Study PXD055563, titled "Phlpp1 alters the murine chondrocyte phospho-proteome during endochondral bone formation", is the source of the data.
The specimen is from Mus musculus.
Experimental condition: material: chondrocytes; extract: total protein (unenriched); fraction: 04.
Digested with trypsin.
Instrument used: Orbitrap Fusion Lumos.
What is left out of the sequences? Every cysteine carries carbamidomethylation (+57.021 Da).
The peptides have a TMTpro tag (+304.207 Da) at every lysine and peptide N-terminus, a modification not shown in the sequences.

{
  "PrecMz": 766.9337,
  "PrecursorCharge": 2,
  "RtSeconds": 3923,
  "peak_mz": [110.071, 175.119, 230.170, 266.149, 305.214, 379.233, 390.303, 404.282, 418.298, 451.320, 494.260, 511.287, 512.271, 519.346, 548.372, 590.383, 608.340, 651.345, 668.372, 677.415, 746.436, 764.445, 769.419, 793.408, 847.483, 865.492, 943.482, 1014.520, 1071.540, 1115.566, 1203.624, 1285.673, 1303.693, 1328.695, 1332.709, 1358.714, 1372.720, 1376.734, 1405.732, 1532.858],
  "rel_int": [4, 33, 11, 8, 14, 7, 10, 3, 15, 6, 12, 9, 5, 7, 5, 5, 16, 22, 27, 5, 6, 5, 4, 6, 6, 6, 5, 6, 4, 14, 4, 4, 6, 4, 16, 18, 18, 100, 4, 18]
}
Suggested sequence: LTASSTPPALDR
ID confidence: 0.99
Theoretical neutral mass: 1531.8531 Da | Matched intensity: 49% | Bond coverage: 7 of 11 | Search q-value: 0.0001 | Neutral mass: 1531.853 Da
Assignments: [(175.12, "y1"), (266.15, "int PPA"), (305.21, "tag ion"), (379.23, "int PPAL"), (390.30, "a1"), (418.30, "b1"), (494.26, "int PPALD"), (519.35, "b2"), (590.38, "b3"), (651.35, "y6-NH3"), (668.37, "y6"), (677.42, "b4"), (746.44, "b5-H2O"), (764.45, "b5"), (769.42, "y7"), (847.48, "b6-H2O"), (865.49, "b6"), (943.48, "y9"), (1014.52, "y10"), (1115.57, "y11"), (1532.86, "parent")]